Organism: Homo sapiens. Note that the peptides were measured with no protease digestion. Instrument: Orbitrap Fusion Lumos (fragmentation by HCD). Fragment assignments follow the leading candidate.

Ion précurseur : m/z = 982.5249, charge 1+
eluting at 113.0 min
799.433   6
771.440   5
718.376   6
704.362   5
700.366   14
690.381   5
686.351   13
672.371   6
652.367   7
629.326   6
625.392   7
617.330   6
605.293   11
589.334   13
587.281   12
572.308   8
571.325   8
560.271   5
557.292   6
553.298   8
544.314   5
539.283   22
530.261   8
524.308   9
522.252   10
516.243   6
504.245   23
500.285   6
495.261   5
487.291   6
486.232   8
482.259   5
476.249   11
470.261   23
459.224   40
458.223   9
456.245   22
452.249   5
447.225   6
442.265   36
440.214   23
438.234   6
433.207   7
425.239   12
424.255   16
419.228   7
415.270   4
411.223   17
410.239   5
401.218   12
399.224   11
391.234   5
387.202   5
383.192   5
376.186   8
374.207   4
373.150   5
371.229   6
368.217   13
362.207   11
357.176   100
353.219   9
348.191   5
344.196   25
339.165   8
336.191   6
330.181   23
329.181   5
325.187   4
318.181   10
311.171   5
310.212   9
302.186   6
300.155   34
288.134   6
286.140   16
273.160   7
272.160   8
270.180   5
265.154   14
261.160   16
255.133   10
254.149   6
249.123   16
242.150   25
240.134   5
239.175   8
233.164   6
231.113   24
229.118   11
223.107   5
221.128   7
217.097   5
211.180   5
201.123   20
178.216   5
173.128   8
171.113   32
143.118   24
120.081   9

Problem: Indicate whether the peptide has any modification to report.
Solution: The answer is no.

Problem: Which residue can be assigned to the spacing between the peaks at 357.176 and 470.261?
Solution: They sit 113.085 apart, and that matches leucine or isoleucine (L/I) (residue mass 113.084).

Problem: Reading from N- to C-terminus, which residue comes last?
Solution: F, that is, phenylalanine.

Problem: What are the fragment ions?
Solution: 357.176: b4; 442.265: a5; 300.155: int LAD; 171.113: b2; 344.196: int IFT-18; 242.150: b3; 143.118: a2; 470.261: b5; 265.154: y2; 700.366: b7-18; 589.334: a6; 362.207: int IFT; 120.081: imm. F; 339.165: b4-18; 376.186: int DIF; 718.376: b7; 447.225: int ADIF; 799.433: b8-18; 617.330: b6; 348.191: y3-18; 452.249: b5-18; 495.261: y4-18; 690.381: a7; 329.181: a4

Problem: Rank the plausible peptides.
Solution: {"GLADIFTVF": 0.99}

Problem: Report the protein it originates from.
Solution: Very long-chain specific acyl-CoA dehydrogenase, mitochondrial (ACADVL, P49748), residues 254 to 262.

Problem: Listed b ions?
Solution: b2, b3, b4, b5, b6 and b7.

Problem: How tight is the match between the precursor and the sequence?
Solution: +0.5 ppm, based on a calculated m/z of 982.5244.

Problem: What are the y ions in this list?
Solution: y2.